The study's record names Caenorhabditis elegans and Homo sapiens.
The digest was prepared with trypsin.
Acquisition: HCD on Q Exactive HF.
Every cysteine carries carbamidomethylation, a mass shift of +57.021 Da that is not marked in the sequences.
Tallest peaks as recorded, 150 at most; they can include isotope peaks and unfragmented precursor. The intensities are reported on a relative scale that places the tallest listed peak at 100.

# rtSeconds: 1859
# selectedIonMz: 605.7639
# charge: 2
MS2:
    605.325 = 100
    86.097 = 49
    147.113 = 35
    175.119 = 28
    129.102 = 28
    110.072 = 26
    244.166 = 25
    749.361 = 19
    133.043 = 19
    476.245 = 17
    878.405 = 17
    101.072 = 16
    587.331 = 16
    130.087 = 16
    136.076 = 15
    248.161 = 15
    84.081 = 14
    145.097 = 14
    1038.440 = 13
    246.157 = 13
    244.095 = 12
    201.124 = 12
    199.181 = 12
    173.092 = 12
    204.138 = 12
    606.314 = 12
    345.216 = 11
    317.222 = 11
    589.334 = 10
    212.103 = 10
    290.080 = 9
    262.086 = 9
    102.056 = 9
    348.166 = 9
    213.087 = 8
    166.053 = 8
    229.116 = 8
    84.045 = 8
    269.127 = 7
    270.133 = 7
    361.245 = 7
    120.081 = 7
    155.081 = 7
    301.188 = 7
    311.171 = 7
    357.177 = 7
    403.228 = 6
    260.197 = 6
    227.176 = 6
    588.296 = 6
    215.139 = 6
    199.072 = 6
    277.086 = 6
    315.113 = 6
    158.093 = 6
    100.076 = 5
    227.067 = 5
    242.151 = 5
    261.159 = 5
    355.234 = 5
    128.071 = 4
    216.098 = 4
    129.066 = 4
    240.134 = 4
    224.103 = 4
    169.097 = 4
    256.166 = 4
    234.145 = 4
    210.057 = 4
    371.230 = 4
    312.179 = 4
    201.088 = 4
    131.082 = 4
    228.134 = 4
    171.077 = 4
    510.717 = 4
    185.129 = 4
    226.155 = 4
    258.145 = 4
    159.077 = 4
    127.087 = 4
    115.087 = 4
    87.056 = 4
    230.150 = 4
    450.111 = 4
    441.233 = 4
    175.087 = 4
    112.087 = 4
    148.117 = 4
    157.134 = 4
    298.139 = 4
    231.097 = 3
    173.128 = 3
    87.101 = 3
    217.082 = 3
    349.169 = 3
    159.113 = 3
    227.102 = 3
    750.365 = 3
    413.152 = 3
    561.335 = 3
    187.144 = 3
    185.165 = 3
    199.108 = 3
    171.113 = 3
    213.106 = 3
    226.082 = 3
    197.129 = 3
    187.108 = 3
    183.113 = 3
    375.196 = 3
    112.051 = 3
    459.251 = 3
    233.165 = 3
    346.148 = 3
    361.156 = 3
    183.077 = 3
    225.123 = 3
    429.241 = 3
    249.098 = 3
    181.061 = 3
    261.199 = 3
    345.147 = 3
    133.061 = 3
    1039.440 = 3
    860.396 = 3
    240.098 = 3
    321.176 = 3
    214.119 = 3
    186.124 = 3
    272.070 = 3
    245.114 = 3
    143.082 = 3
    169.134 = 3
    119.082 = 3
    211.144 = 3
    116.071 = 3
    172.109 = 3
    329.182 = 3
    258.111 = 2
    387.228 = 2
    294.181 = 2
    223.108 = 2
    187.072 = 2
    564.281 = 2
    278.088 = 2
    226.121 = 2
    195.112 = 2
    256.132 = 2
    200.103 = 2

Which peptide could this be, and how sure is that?
ATCECITEAR
Probability correct: 99%

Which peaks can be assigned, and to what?
immonium E-H2O (84.045); immonium L/I (86.097); immonium L/I M+1 (87.101); immonium E (102.056); immonium R-NH3 (112.087); immonium C(cam) (133.043); a(2) (145.097); b(2)-H2O (155.081); y(1)-NH3 (158.093); b(2) (173.092); y(1) (175.119); y(2) (246.157); b(3)-H2O (315.113); y(3) (375.196); int. CEC (450.111); y(4) (476.245); y(8)-H2O(2+) (510.717); y(5) (589.334); y(6) (749.361); y(6) M+1 (750.365); y(7)-H2O (860.396); y(7) (878.405); y(8) (1038.440); y(8) M+1 (1039.440)

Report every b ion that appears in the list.
b2.

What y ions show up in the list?
y1, y2, y3, y4, y5, y6, y7 and y8.

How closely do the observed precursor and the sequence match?
Against the calculated m/z of 605.7632, the error is +1.2 ppm.